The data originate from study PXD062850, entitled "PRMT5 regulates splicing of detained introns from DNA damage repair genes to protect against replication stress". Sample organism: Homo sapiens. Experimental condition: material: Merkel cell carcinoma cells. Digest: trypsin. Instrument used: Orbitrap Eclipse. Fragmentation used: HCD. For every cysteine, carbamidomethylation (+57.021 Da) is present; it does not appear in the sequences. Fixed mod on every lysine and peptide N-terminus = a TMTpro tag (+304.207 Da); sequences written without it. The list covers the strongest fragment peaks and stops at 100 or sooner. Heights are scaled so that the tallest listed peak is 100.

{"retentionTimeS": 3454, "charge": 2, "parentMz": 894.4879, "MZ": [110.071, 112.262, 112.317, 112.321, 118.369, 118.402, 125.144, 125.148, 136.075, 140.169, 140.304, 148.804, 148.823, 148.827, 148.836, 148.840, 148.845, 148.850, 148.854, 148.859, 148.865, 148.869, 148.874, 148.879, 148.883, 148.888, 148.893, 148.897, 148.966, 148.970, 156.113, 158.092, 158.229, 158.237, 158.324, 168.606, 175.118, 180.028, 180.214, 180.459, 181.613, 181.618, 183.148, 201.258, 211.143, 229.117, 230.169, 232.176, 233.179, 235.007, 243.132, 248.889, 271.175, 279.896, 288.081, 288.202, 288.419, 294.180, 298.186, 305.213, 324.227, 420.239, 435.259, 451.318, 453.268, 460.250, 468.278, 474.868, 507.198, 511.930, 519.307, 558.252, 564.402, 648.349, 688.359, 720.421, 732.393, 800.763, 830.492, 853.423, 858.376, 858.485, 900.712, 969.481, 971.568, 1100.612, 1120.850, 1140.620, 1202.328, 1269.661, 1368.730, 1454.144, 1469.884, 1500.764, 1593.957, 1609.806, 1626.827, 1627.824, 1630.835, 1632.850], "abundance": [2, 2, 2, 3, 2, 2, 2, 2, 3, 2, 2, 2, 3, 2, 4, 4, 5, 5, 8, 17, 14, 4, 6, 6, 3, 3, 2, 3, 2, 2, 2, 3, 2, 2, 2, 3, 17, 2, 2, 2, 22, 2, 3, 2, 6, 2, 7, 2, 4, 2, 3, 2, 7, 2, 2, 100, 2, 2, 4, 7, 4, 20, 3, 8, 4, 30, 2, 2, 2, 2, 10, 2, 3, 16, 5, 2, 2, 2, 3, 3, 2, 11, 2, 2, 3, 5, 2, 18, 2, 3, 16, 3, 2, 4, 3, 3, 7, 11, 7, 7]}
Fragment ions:
158.092 → y1-NH3
175.118 → y1
183.148 → PL-CO internal
211.143 → PL internal
229.117 → VE internal
243.132 → LE internal
271.175 → y2-NH3
288.081 → DGD internal
288.202 → y2
305.213 → whole tag
324.227 → PLL internal
420.239 → b1
453.268 → EPLL internal
460.250 → y4
519.307 → b2
558.252 → y5-NH3
648.349 → b3
688.359 → y6
830.492 → a5
858.485 → b5
971.568 → b6
1100.612 → b7
1140.620 → y10
1269.661 → y11
1368.730 → y12
1500.764 → b11
Ranked matches:
* DVEPLLEIDGDIR, probability 99%
Modifications: only the fixed ones
Chemical formula: C72[13C]7H131N17[15N]2O27
Backbone bonds with an ion: 9 of 12
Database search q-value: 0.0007
Source protein: Kinase D-interacting substrate of 220 kDa (KIDINS220, Q9ULH0)
Protein's organism: Homo sapiens
Neutral mass: 1786.961 Da
Order not shown by the fragments: P4-L5, I8-D9, G10-D11